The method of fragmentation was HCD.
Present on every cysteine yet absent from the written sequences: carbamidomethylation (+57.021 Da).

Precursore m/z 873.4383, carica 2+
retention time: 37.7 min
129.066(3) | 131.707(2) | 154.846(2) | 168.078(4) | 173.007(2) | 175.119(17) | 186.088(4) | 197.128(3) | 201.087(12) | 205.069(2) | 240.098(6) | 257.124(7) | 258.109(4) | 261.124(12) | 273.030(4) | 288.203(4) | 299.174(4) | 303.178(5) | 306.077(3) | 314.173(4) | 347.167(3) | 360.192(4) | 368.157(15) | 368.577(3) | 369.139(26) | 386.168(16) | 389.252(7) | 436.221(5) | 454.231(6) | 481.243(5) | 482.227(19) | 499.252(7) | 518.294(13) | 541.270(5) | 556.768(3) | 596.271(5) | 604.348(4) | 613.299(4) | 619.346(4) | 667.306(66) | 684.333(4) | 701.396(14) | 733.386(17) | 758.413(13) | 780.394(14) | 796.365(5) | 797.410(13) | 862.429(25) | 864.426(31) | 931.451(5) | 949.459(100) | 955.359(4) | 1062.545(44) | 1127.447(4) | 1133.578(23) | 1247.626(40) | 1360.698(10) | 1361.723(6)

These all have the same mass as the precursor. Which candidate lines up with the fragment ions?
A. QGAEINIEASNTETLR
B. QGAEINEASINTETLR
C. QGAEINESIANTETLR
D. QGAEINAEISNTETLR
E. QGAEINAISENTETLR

E, which is QGAEINAISENTETLR.

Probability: 0.99
Ions assigned:
949.46 → y_8
667.31 → b_7-NH3
1062.55 → y_9
1247.63 → y_11
864.43 → precursor-H2O^2+
369.14 → b_4-NH3
862.43 → y_7
1133.58 → y_10
482.23 → b_5-NH3
175.12 → y_1
733.39 → y_6
386.17 → b_4
368.16 → b_4-H2O
780.39 → b_8-NH3
797.41 → b_8
518.29 → y_4
201.09 → int. AE
1360.70 → y_12
257.12 → b_3
389.25 → y_3
499.25 → b_5
240.10 → b_3-NH3
931.45 → y_8-H2O
596.27 → b_6-NH3
481.24 → b_5-H2O
619.35 → y_5
288.20 → y_2
684.33 → b_7
168.08 → b_2-H2O
613.30 → b_6
186.09 → b_2
299.17 → int. INA
314.17 → int. AEI
258.11 → int. GAE
129.07 → int. GA